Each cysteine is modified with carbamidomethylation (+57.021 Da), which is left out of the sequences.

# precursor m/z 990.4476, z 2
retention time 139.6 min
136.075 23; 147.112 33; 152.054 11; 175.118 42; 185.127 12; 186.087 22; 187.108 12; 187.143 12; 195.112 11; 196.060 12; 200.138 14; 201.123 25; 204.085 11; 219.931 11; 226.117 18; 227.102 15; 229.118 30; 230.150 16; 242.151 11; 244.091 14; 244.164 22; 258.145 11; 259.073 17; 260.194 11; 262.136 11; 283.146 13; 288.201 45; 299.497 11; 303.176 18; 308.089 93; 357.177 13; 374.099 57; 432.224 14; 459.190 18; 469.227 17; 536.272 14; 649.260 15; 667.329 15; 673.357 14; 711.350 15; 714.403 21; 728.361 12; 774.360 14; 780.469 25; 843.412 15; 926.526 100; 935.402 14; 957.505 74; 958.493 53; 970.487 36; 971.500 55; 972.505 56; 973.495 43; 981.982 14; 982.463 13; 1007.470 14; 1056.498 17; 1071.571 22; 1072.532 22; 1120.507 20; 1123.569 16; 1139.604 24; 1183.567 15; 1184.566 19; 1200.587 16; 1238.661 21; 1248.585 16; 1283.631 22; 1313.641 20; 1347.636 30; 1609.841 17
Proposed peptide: EM(ox)DLQVQNAM(ox)DQLEQR
ID confidence: 90%
Close rivals: none
Modified residues: oxidation on M2 and oxidation on M10 | Monoisotopic mass: 1978.8724 Da | Precursor mass error: +4.1 ppm | Intensity explained: 17% | Protein match: Inhibitor of growth protein (ing3, Q6TEM2) | Species: Danio rerio | Order not fixed by the main ion series: E1-Q5, N8-D11, Q12-L13
Marked peaks:
| m/z | ion |
|---|---|
| 175.12 | y1+ |
| 259.07 | b2-H2O+ |
| 303.18 | y2+ |
| 374.10 | b3-H2O+ |
| 432.22 | y3+ |
| 673.36 | y5+ |
| 843.41 | y14-H2O++ |
| 1120.51 | y9+ |
| 1184.57 | y10-CH4SO+ |
| 1248.59 | y10+ |
| 1283.63 | y11-CH4SO+ |
| 1347.64 | y11+ |

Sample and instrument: The sample under study is from Danio rerio. TCA precipitation, PreOmics iST tryptic digestion, C18 nanoLC (180 min gradient), Q Exactive Plus DDA top10 positive mode, label-free spectral counts. Experimental condition: material: whole brain homogenate. Proteins were digested with trypsin.